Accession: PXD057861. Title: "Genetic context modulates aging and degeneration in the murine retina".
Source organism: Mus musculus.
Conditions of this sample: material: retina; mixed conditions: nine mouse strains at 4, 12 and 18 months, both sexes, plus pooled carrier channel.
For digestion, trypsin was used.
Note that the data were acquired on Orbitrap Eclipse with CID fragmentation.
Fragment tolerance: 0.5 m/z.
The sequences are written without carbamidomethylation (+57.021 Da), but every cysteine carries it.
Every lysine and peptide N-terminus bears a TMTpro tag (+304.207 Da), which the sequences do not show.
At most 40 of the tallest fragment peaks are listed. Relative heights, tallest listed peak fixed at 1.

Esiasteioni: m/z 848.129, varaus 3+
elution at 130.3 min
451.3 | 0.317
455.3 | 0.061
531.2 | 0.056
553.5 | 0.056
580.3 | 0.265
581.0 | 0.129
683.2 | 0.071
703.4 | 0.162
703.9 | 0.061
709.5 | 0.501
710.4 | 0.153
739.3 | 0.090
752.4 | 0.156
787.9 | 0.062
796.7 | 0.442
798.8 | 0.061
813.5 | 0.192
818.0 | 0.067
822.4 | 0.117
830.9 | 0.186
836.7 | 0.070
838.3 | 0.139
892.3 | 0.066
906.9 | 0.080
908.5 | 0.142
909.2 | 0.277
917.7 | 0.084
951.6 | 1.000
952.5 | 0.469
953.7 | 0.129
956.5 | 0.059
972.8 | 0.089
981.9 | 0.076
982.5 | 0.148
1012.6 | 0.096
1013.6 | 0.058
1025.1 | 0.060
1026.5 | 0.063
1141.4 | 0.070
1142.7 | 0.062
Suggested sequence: LLCFLPNNELDSLEEK
Confidence: very strong
Modified residues: only the fixed ones
Theoretical neutral mass: 2541.3646 Da
Intensity explained: 63%
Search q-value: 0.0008
Organism: Mus musculus
Measured neutral mass: 2541.365 Da
Residues the ladder does not order: L1-L2, C3-F4, P6-E9, L10-D11
Identified fragments:
451.3 | 0.317 = y1
455.3 | 0.061 = y5²⁺
531.2 | 0.056 = b2
553.5 | 0.056 = unassigned
580.3 | 0.265 = y2
581.0 | 0.129 = unassigned
683.2 | 0.071 = unassigned
703.4 | 0.162 = b9²⁺
703.9 | 0.061 = unassigned
709.5 | 0.501 = y3
710.4 | 0.153 = y3+i
739.3 | 0.090 = unassigned
752.4 | 0.156 = unassigned
787.9 | 0.062 = unassigned
796.7 | 0.442 = y11²⁺
798.8 | 0.061 = unassigned
813.5 | 0.192 = unassigned
818.0 | 0.067 = unassigned
822.4 | 0.117 = y4
830.9 | 0.186 = unassigned
836.7 | 0.070 = unassigned
838.3 | 0.139 = b4
892.3 | 0.066 = unassigned
906.9 | 0.080 = unassigned
908.5 | 0.142 = b13-H2O²⁺
909.2 | 0.277 = unassigned
917.7 | 0.084 = b13²⁺ or y13-H2O²⁺
951.6 | 1.000 = b5
952.5 | 0.469 = b5+i
953.7 | 0.129 = unassigned
956.5 | 0.059 = unassigned
972.8 | 0.089 = unassigned
981.9 | 0.076 = unassigned
982.5 | 0.148 = b14²⁺
1012.6 | 0.096 = unassigned
1013.6 | 0.058 = unassigned
1025.1 | 0.060 = unassigned
1026.5 | 0.063 = unassigned
1141.4 | 0.070 = unassigned
1142.7 | 0.062 = unassigned